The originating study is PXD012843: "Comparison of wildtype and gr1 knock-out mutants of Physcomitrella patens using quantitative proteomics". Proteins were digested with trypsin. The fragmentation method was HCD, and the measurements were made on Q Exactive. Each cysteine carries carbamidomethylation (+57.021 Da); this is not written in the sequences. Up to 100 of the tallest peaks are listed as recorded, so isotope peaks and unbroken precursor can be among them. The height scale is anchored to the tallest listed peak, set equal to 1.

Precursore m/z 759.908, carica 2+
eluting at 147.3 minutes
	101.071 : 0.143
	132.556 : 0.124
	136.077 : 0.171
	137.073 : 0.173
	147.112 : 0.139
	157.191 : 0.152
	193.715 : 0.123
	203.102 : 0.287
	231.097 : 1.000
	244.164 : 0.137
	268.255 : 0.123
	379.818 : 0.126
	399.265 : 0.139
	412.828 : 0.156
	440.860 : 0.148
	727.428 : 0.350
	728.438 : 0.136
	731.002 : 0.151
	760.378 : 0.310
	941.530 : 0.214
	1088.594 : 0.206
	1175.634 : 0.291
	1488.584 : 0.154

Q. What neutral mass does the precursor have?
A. It comes to 1517.801 Da, via (m/z − 1.00728) × 2.

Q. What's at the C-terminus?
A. Lysine (K).

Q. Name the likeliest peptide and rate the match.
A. TEISFDVPATTLPK, near certain, 99%

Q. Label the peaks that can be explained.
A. y1 147.112 | a2 203.102 | b2 231.097 | y2 244.164 | y7 727.428 | y7 M+1 728.438 | y9 941.530 | y10 1088.594 | y11 1175.634

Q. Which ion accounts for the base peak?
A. Peak at m/z 231.097, assigned b2: the first 2 residues (TE), charge 1+.